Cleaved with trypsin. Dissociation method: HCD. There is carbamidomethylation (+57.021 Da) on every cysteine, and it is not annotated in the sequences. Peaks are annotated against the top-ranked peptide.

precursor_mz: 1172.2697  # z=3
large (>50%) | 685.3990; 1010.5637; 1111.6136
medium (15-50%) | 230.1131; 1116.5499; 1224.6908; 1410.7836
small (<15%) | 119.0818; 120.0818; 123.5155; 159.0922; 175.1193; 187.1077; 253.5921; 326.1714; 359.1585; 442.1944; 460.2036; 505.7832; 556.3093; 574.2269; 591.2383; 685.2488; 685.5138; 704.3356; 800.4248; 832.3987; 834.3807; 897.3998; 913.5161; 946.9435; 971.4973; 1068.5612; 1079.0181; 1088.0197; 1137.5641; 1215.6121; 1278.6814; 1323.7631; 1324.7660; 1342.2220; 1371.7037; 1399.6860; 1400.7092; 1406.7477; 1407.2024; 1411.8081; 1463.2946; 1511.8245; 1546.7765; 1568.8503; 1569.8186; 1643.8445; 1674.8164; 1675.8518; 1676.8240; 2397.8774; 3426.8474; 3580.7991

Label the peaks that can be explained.
y1 +R 175.1193, y6 685.3990, y7 +D 800.4248, y8 +L 913.5161, y9 +P 1010.5637, y9(2+) 505.7832, y10 +T 1111.6136, y10(2+) 556.3093, y11 +I 1224.6908, y12 +V 1323.7631, y13 +S 1410.7836, y14 +T 1511.8245, y15 +G 1568.8503, y25(2+) 1342.2220, b2 +TQ 230.1131, b3 +E 359.1585, b4 +T 460.2036, b5 +M 591.2383, b6 +L 704.3356, b7 +Q 832.3987, b9 +QR 1116.5499, b12 +PSV 1399.6860, b13 +F 1546.7765, b14 +Q 1674.8164, y29-H2O(2+) 1569.8186, b4-H2O 442.1944, b5-NH3 574.2269, b20-NH3(2+) 1088.0197, b21-NH3(2+) 1137.5641, b26-NH3(2+) 1407.2024, a12 1371.7037, internal-SV 187.1077, internal-PLD 326.1714, imm(F) 120.0818, y12+i 1324.7660

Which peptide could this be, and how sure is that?
TQETMLQQRPSVFQGTNGTSVITPLDPTAQLR (confidence 0.99)

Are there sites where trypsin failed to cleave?
Missed sites: 0.